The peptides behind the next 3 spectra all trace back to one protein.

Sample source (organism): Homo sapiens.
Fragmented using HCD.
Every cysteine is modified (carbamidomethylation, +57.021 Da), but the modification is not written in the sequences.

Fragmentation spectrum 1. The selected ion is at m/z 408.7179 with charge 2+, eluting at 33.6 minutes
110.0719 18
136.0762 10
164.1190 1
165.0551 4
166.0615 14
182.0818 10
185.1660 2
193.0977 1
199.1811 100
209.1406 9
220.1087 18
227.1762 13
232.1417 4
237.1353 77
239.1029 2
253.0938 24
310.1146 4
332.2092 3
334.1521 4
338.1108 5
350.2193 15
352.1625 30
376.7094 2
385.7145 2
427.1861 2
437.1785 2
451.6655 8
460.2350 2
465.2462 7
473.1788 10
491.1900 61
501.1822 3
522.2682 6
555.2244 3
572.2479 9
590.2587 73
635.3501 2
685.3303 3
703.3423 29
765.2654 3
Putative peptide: LIVHN(+0.98)GY (prob. 99%)
What each peak is:
imm H: 110.07
imm Y: 136.08
y(1): 182.08
a(2): 199.18
internal VH-CO: 209.14
b(2): 227.18
internal VH: 237.14
y(2): 239.10
internal HN(+0.98): 253.09
internal HN(+0.98)G: 310.11
internal IVH: 350.22
internal VHN(+0.98): 352.16
internal IVHN(+0.98): 465.25
y(4)-H2O: 473.18
y(4): 491.19
y(5): 590.26
b(6): 635.35
y(6): 703.34

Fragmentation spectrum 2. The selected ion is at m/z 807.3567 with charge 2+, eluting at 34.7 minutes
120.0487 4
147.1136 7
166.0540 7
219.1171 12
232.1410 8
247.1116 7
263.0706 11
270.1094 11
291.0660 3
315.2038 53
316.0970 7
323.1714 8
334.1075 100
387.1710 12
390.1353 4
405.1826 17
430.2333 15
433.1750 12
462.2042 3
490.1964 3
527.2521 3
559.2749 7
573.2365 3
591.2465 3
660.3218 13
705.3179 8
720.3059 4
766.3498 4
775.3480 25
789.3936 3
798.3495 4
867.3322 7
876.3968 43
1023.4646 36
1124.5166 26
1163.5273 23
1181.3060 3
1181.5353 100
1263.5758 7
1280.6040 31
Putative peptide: ADM(+15.99)VGTFTDTEDPAK (prob. 99%)
What each peak is:
y(1): 147.11
internal M(+15.99)V-CO: 219.12
internal M(+15.99)V: 247.11
internal DM(+15.99): 263.07
b(3)-CH4SO: 270.11
y(3): 315.20
b(3)-H2O: 316.10
b(3): 334.11
a(4): 405.18
y(4): 430.23
b(4): 433.18
a(5): 462.20
b(5): 490.20
y(5): 559.27
b(6)-H2O: 573.24
b(6): 591.25
y(6): 660.32
y(13)-H2O++: 705.32
b(7)-H2O: 720.31
y(7): 775.35
precursor-H2O++: 798.35
y(8): 876.40
y(9): 1023.46
y(10): 1124.52
y(11)-H2O: 1163.53
y(11): 1181.54
y(12)-NH3: 1263.58
y(12): 1280.60

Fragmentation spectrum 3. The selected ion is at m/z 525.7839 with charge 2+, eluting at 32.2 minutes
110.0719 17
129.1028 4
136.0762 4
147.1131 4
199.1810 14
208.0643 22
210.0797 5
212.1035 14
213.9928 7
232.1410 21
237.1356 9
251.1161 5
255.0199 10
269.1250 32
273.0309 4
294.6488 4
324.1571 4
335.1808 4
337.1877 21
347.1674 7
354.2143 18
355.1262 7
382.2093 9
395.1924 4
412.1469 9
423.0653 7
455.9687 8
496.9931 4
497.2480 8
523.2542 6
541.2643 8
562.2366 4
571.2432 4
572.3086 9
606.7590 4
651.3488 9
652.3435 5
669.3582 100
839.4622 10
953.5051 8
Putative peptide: PNGLPPEAQK (prob. 99%)
What each peak is:
y(1)-H2O: 129.10
y(1): 147.11
b(2): 212.10
b(3)-H2O: 251.12
b(3): 269.13
internal PPE: 324.16
y(6)++: 335.18
a(4): 354.21
b(4): 382.21
internal PPEA: 395.19
internal PPEAQ: 523.25
y(5): 572.31
y(6)-H2O: 651.35
y(6): 669.36
y(8): 839.46
y(9): 953.51

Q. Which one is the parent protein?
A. Retinol-binding protein 4 (RBP4, P02753).

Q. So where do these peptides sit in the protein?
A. ADMVGTFTDTEDPAK (89-103), PNGLPPEAQK (159-168), LIVHNGY (185-191).

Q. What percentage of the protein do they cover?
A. That is 32 of 201 residues, so 16%.